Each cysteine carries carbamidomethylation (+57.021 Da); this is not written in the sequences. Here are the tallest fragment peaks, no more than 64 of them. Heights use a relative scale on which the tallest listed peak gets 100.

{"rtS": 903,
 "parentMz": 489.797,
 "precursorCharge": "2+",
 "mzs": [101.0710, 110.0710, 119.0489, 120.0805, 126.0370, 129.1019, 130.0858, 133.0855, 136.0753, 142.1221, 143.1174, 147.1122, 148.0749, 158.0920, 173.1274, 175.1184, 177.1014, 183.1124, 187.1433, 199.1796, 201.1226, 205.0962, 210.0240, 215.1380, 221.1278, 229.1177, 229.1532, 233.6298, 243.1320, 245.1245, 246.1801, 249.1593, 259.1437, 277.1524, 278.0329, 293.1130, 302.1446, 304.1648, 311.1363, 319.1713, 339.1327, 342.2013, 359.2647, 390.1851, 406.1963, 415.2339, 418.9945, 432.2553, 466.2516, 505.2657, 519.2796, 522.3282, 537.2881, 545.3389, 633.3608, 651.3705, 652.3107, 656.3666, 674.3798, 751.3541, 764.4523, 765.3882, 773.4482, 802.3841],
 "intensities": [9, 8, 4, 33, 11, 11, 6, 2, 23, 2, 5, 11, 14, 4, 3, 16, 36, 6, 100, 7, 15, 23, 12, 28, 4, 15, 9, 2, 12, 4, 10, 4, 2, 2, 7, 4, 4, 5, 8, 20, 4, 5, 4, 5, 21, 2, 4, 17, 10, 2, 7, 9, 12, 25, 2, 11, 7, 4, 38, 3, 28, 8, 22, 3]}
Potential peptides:
#1 TLIEYIVK	firm
Mods: none | Molecular formula: C47H79N9O13 | Explained intensity: 37% | Bond coverage: 6 of 7 | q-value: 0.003 | Protein: Large ribosomal subunit protein eL19 (rpl19, P14329) | Order taken from the database: T1-L2
Fragment assignments:
ion	m/z
y(1)-H2O+	129.10
y(1)-NH3+	130.09
imm Y	136.08
y(1)+	147.11
a(2)+	187.14
b(2)+	215.14
y(2)-NH3+	229.15
y(2)+	246.18
y(3)+	359.26
internal IEY	406.20
internal EYIV	505.27
internal LIEY	519.28
y(4)+	522.33
y(5)-H2O+	633.36
y(5)+	651.37
y(6)+	764.45

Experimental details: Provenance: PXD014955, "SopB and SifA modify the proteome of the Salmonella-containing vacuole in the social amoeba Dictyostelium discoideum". Species in the dataset: Dictyostelium discoideum and Salmonella enterica subsp. enterica serovar Typhimurium str. 14028S. Experimental condition: fraction: gel slice 5. Digestion protease: trypsin. Spectra were acquired by HCD fragmentation; the instrument was Q Exactive.